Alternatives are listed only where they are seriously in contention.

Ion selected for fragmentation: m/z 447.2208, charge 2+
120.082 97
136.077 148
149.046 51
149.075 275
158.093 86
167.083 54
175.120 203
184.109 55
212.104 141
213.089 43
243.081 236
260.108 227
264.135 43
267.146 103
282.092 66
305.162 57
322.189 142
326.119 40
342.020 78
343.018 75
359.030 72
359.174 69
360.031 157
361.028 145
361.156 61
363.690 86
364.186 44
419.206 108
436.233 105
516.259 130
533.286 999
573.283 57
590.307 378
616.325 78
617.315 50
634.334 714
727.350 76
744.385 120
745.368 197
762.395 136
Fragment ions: y1 = 175.12, y2 = 322.19, y3 = 436.23, y4 = 533.29, y4++ = 267.15, y5 = 634.33, y6 = 762.40, b2 = 260.11, b3 = 361.16, y1-NH3 = 158.09, y2-NH3 = 305.16, y3-NH3 = 419.21, y4-NH3 = 516.26, y5-H2O = 616.33, y6-H2O = 744.39, y6-NH3 = 745.37, b2-NH3 = 243.08, int. PN-CO = 184.11, int. PN = 212.10, int. PNF = 359.17, imm F = 120.08
Likeliest peptide: MQTPNFR (99%)
Molecular formula: C38H60N12O11S
Calculated monoisotopic mass: 892.4225 Da
Error: +5.1 ppm
Cleavages seen: 6 of 6
Taxon: Homo sapiens
Observed mass: 892.427 Da
Stretches of unproven order: none

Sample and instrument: This one is from Homo sapiens. MS/MS fragmentation: HCD.